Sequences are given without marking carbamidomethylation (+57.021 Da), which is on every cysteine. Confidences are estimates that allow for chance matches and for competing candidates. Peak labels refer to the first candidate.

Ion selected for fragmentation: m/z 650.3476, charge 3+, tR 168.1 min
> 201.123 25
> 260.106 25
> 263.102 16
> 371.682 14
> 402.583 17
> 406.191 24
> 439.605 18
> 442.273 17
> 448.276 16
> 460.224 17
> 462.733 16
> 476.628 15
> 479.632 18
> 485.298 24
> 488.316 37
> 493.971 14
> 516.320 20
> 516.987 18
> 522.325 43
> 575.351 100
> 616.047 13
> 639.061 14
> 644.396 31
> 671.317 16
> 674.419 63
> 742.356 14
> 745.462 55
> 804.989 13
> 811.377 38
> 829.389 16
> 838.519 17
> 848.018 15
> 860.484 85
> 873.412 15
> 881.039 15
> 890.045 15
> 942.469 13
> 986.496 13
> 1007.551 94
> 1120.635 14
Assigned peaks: 201.123 [int. IS], 260.106 [b(2)+], 263.102 [int. FD], 460.224 [b(4)+], 488.316 [y(4)+], 575.351 [y(5)+], 671.317 [b(6)+], 674.419 [y(6)+], 742.356 [b(7)+], 745.462 [y(7)+], 811.377 [b(8)-H2O+], 829.389 [b(8)+], 860.484 [y(8)+], 942.469 [b(9)+], 1007.551 [y(9)+], 1120.635 [y(10)+]
Match: VCISPNASLFDAVSSLIR
Confidence: 0.99
Mods: only the fixed ones; Monoisotopic mass: 1948.0088 Da; Precursor error: +6.2 ppm; Backbone bonds with an ion: 11 of 17; Protein: 5'-AMP-activated protein kinase subunit gamma-1 (PRKAG1, P54619); Protein's organism: Homo sapiens

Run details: Sample from Homo sapiens. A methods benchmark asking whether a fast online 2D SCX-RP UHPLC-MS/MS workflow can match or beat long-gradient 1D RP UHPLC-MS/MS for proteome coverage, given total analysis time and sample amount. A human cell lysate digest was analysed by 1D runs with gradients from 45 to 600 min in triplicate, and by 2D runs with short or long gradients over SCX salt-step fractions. Recorded for this sample: run type: fraction series; material: cell lysate tryptic digest; method: 2D SCX-RP UHPLC-MS/MS, long gradients; fraction: SCX 20 mM salt step. Fragmentation by HCD.